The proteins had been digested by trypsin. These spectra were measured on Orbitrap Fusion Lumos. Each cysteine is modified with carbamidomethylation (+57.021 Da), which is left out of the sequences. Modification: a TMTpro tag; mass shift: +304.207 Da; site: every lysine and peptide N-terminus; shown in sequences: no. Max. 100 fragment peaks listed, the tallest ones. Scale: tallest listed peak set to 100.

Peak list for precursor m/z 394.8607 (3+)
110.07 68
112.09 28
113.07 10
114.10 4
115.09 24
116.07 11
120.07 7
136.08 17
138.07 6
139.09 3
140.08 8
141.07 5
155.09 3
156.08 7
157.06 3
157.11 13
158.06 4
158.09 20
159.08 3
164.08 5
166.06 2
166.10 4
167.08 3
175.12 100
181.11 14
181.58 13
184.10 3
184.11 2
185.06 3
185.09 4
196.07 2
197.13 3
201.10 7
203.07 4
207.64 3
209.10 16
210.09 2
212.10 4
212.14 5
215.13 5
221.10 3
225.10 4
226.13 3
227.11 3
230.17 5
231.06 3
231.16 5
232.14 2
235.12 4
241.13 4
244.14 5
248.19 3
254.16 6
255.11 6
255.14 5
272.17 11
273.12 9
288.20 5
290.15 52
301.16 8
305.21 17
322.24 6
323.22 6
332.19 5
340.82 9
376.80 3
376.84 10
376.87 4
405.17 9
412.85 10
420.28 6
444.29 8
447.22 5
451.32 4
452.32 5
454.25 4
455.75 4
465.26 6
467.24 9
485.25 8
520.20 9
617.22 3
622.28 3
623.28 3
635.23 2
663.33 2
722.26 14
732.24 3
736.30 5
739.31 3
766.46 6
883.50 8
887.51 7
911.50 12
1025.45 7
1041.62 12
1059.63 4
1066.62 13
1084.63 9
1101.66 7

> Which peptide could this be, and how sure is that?
RSDDDDR, 0.99

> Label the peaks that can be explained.
175.12 y1
290.15 y2
112.09 Imm-R-NH3
158.09 y1-NH3
305.21 whole tag
722.26 y6
157.11 y1-H2O
520.20 y4
405.17 y3
273.12 y2-NH3
231.16 b1++
447.22 b5++
332.19 b3++
617.22 y5-H2O
635.23 y5

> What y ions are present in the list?
y1, y2, y3, y4, y5 and y6.

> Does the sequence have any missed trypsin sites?
Number missed: 1, directly after R1.

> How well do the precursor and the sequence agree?
Expected m/z 394.8605; deviation +0.5 ppm.

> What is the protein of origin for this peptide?
Nuclear cap-binding protein subunit 1 (Ncbp1, Q3UYV9), residues 673 to 679.